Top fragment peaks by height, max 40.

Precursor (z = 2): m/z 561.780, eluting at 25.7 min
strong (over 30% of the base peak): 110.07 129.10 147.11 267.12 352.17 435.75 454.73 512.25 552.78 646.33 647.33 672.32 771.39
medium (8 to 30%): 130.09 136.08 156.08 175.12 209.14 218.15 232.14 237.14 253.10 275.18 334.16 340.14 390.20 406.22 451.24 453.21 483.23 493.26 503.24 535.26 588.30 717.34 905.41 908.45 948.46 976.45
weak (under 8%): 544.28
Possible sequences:
  VDHVHEMGAK (near certain)
Modifications: none | Chemical formula: C47H75N15O15S | Intensity explained: 69% | Bonds covered: 9 of 9 | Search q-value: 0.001 | Specificity: one end was not made by the enzyme | Residues whose order the peaks leave open: none
Marked peaks: 454.73 (y8++), 672.32 (y6), 352.17 (b3), 552.78 (p-H2O++), 129.10 (y1-H2O), 110.07 (Imm-H), 771.39 (y7), 512.25 (y9++), 147.11 (y1), 406.22 (y4), 130.09 (y1-NH3), 535.26 (y5), 237.14 (int(HV)), 451.24 (b4), 275.18 (y3), 253.10 (int(DH)), 334.16 (b3-H2O), 209.14 (int(HV-CO)), 717.34 (b6), 503.24 (y9-H2O++), 453.21 (b8++), 218.15 (y2), 976.45 (b9), 908.45 (y8), 905.41 (b8), 588.30 (b5)

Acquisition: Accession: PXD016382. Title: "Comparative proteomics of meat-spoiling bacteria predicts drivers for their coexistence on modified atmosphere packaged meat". The sample: material: bacterial cells; medium: meat simulation medium; time: exponential growth phase. The proteins underwent trypsin digestion. Acquisition details: instrument Q Exactive HF-X, fragmentation HCD.